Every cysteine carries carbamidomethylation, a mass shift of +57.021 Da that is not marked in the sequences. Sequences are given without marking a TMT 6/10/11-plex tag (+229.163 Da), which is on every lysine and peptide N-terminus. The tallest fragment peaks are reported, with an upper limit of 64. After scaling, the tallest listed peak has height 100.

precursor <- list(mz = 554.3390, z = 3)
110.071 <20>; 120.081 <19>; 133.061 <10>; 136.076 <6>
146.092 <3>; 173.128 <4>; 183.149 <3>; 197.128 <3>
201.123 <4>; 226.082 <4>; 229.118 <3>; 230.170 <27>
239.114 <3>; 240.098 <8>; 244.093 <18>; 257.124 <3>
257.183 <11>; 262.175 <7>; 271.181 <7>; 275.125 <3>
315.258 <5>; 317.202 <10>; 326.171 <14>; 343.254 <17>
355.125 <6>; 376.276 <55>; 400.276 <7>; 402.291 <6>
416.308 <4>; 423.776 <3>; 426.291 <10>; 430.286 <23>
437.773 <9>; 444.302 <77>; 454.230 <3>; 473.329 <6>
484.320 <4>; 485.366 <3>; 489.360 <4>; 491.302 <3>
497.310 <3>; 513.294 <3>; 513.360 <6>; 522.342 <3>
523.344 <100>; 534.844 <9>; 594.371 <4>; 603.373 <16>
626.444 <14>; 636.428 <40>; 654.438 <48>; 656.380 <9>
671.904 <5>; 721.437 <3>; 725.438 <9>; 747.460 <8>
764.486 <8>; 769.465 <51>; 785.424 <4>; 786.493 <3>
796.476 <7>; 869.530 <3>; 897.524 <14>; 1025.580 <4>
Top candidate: LTPLDQQLFK
Chance of being right: 99%
Precursor mass error: -0.8 ppm | Intensity explained: 69% | Cleavages seen: 8 of 9 | Source protein: Glycine N-acyltransferase-like protein Keg1 (Keg1, Q9DCY0) | Organism: Mus musculus | Precursor neutral mass: 1659.995 Da | Order taken from the database: P3-L4
Peaks accounted for: 376.28 is y1+; 523.34 is y2+; 262.18 is y2++; 636.43 is y3+; 764.49 is y4+; 343.25 is b1+; 444.30 is b2+; 654.44 is b4+; 769.47 is b5+; 897.52 is b6+; 1025.58 is b7+; 747.46 is y4-NH3+; 426.29 is b2-H2O+; 315.26 is a1+; 416.31 is a2+; 513.36 is a3+; 626.44 is a4+; 869.53 is a6+; 201.12 is int(LD-CO); 229.12 is int(LD); 244.09 is int(DQ); 257.12 is int(QQ); 326.17 is int(PLD); 454.23 is int(PLDQ); 120.08 is imm. F; 230.17 is whole tag

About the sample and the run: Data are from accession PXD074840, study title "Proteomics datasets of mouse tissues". The origin of the sample is Mus musculus. Sample details: strain: C57BL/6N; sex: male and female mixed in TMT set. Proteolytic enzyme: trypsin. Spectra were recorded on Orbitrap Exploris 240 using HCD fragmentation.